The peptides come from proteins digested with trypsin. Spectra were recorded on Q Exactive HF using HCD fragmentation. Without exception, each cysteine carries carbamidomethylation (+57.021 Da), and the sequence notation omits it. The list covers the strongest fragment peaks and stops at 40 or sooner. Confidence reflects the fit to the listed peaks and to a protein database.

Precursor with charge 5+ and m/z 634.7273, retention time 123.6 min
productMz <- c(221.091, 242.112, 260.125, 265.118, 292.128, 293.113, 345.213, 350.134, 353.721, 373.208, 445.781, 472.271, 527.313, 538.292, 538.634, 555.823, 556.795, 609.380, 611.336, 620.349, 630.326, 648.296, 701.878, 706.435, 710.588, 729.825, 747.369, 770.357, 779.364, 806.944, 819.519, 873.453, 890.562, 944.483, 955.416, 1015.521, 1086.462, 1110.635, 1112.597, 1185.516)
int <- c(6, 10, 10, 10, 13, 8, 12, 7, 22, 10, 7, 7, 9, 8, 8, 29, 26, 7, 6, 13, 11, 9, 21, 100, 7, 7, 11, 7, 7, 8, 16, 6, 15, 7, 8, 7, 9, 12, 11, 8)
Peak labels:
mz,ion
609.380,y5
706.435,y6
353.721,y6++
819.519,y7
890.562,y8
445.781,y8++
527.313,y9++
1110.635,y10
555.823,y10++
620.349,y11++
701.878,y12++
806.944,y14++
260.125,b3
373.208,b4
472.271,b5
729.825,b15++
779.364,b16++
345.213,y6-NH3++
611.336,y11-H2O++
242.112,b3-H2O
770.357,b16-H2O++
221.091,int(GY)
265.118,int(YE-CO)
292.128,int(GYA)
293.113,int(YE)
350.134,int(YEG)
Top hit: TTGIVMDSGDGVSHTVPIYEGYALPHAILR, 90%
Mods: none | Elemental formula: C141H221N37O44S | Explained intensity: 74% | Bond coverage: 13 of 29 | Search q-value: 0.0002 | Residues whose order the peaks leave open: T1-G3, M6-T15, P17-I18, H26-R30